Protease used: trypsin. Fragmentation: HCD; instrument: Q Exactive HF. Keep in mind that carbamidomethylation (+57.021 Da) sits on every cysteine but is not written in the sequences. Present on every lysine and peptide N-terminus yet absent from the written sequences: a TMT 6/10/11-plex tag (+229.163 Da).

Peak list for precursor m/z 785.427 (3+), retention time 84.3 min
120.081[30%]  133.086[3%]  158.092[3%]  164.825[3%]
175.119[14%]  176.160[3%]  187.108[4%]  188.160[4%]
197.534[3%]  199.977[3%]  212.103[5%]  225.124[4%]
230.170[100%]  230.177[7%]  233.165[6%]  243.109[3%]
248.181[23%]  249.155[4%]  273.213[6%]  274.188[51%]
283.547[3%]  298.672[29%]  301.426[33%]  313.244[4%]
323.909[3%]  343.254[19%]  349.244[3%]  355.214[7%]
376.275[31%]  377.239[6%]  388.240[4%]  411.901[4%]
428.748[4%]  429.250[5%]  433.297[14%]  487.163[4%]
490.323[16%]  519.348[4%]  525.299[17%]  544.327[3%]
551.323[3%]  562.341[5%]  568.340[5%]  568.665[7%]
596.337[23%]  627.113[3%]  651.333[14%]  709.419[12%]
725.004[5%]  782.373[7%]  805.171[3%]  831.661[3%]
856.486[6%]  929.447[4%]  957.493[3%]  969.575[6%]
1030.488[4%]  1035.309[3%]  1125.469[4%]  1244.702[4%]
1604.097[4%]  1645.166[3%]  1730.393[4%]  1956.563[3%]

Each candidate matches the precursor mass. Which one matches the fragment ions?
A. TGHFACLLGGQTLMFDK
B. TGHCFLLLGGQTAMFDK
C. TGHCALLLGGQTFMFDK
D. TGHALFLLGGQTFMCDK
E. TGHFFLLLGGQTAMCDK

The peptide is TGHALFLLGGQTFMCDK (D).

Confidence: strong, 90%
Ion assignments: {"F immonium": 120.081, "cleaved tag": 230.170, "internal-GGQ": 243.109, "b4++": 298.672, "b5++": 355.214, "y1": 376.275, "b2": 388.240, "b6++": 428.748, "b3": 525.299, "a4": 568.340, "b4": 596.337, "y3": 651.333, "b5": 709.419, "y4": 782.373, "b6": 856.486, "y5": 929.447, "b7": 969.575, "y6": 1030.488}